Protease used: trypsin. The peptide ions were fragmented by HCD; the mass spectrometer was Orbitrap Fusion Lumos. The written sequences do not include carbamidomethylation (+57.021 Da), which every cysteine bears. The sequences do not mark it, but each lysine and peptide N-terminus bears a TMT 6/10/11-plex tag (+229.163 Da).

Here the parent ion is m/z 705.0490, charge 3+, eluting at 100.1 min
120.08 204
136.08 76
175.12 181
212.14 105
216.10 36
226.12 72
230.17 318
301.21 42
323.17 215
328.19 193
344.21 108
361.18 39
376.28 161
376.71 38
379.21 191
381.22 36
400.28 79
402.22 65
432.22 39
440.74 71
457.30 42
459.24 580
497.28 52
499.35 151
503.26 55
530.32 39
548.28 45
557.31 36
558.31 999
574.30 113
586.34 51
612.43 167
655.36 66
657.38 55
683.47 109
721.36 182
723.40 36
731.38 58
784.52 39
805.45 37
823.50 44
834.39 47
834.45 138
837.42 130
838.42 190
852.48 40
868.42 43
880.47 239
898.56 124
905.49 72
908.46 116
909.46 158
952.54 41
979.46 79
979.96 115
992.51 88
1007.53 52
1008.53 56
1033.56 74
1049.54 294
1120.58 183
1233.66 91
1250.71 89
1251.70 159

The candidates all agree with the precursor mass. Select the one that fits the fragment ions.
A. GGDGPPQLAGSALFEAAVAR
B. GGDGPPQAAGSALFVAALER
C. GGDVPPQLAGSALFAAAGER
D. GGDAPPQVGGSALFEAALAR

C, GGDVPPQLAGSALFAAAGER. b and y ions matched in the spectrum: 4 for A, 6 for B, 17 for C and 4 for D.

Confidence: near certain
Fragment matches: 120.08: imm. F, 175.12: y(1), 216.10: internal-AGS, 226.12: internal-PQ, 230.17: whole tag, 323.17: internal-PPQ, 344.21: b(2), 361.18: y(3), 432.22: y(4), 459.24: b(3), 503.26: y(5), 530.32: a(4), 558.31: b(4), 574.30: y(6), 655.36: b(5), 721.36: y(7), 834.45: y(8), 852.48: a(7), 880.47: b(7), 905.49: y(9), 992.51: y(10), 1049.54: y(11), 1120.58: y(12), 1233.66: y(13)